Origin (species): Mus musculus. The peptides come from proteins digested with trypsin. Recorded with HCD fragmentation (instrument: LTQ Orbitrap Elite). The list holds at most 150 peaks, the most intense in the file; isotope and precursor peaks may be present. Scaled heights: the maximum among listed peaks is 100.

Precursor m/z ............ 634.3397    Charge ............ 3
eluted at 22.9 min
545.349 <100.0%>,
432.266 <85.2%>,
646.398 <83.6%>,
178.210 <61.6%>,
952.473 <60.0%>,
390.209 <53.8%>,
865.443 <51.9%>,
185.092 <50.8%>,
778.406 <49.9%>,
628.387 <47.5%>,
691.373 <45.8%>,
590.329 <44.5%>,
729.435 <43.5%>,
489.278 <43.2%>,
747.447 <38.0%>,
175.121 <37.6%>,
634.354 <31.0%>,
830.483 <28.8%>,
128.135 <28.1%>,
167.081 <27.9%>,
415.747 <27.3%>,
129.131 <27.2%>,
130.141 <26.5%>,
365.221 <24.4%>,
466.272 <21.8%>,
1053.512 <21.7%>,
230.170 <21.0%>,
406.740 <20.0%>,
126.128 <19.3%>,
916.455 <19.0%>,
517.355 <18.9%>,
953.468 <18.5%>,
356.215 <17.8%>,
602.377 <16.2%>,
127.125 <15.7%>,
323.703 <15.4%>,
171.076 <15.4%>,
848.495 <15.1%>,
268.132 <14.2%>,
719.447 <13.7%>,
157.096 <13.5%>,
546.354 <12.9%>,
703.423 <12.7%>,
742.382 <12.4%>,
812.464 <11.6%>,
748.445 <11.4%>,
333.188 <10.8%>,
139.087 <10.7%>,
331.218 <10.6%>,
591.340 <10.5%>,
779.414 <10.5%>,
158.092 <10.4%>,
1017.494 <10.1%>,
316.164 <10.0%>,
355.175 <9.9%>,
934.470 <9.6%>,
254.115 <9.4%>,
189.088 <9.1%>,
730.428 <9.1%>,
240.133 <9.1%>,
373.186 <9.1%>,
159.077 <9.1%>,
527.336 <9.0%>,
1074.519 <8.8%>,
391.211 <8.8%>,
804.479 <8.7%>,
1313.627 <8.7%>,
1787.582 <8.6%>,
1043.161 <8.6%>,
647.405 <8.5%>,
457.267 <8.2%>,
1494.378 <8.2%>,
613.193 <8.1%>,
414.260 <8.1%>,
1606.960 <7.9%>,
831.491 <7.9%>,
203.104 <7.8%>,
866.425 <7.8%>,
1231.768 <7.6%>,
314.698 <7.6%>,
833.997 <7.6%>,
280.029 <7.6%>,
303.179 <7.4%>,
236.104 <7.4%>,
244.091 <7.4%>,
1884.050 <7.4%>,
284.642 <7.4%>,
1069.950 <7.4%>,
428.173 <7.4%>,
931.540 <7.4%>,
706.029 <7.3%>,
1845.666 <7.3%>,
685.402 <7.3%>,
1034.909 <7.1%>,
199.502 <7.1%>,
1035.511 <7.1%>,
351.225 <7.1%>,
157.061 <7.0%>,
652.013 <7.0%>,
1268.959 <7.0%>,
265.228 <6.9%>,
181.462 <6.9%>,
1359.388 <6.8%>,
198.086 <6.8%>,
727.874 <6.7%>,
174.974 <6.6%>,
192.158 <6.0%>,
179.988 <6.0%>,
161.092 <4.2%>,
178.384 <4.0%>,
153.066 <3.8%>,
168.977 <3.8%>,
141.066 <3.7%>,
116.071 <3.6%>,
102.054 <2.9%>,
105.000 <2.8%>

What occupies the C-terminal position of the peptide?
Arginine, R.

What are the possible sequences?
* [TMT6plex]-TTITTTTSSSTTVGSAR (high, 99%)

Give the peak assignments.
- 545.349: b3+
- 432.266: b2+
- 646.398: b4+
- 952.473: y10+
- 390.209: y4+
- 865.443: y9+
- 185.092: int TT-H2O
- 778.406: y8+
- 628.387: b4-H2O+
- 691.373: y7+
- 590.329: y6+
- 729.435: b5-H2O+
- 489.278: y5+
- 747.447: b5+
- 175.121: y1+
- 830.483: b6-H2O+
- 128.135: tag reporter
- 129.131: tag reporter
- 130.141: tag reporter
- 1053.512: y11+
- 230.170: intact tag
- 126.128: tag reporter
- 517.355: a3+
- 127.125: tag reporter
- 171.076: int TS-H2O
- 848.495: b6+
- 719.447: a5+
- 157.096: int VG
- 546.354: b3+ isotope
- 748.445: b5+ isotope
- 333.188: y3+
- 331.218: b1+
- 779.414: y8+ isotope
- 158.092: y1-NH3+
- 316.164: y3-NH3+
- 934.470: y10-H2O+
- 189.088: int TS
- 373.186: y4-NH3+
- 159.077: int SA
- 527.336: b3-H2O+
- 391.211: y4+ isotope
- 647.405: b4+ isotope
- 414.260: b2-H2O+
- 831.491: b6-H2O+ isotope
- 203.104: int TT
- 931.540: b7-H2O+
- 1035.511: y11-H2O+
- 161.092: int TS-CO
- 141.066: int SA-H2O

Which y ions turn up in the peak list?
y1, y3, y4, y5, y6, y7, y8, y9, y10 and y11.

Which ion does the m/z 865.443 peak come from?
m/z 865.443 = y9+; the last 9 residues (SSTTVGSAR), charge 1+.

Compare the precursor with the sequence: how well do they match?
From the calculated m/z, 634.3390, an error of +1.1 ppm follows.

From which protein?
Myeloid-associated differentiation marker (Myadm, O35682), residues 8 to 24.